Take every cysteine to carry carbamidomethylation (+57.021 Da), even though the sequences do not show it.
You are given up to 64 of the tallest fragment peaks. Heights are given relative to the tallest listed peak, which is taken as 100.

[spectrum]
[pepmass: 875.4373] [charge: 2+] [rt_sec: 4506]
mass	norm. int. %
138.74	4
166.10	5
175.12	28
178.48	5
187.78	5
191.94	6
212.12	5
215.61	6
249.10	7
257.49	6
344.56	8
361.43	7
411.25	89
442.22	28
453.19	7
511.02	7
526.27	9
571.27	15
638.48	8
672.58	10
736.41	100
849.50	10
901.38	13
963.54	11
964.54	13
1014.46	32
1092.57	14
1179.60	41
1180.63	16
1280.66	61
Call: FGQHTSENIPIDHVR (confidence 0.65); alternatively FGQHTSENIPLDHVR (confidence 0.35)
Measured neutral mass: 1748.860 Da
Peak assignments (top candidate): 736.41 -> y6; 411.25 -> y3; 1280.66 -> y11; 1179.60 -> y10; 1014.46 -> b9; 175.12 -> y1; 571.27 -> b5; 1092.57 -> y9; 901.38 -> b8; 964.54 -> y8 isotope; 963.54 -> y8; 849.50 -> y7; 526.27 -> y4; 453.19 -> b4-17

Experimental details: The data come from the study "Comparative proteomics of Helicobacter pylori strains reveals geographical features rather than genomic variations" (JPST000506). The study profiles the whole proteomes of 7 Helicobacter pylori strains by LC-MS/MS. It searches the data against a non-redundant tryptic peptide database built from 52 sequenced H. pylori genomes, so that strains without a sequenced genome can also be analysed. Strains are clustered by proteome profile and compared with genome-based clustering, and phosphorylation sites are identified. Recorded for this sample: organism: Helicobacter pylori. Enzyme: trypsin.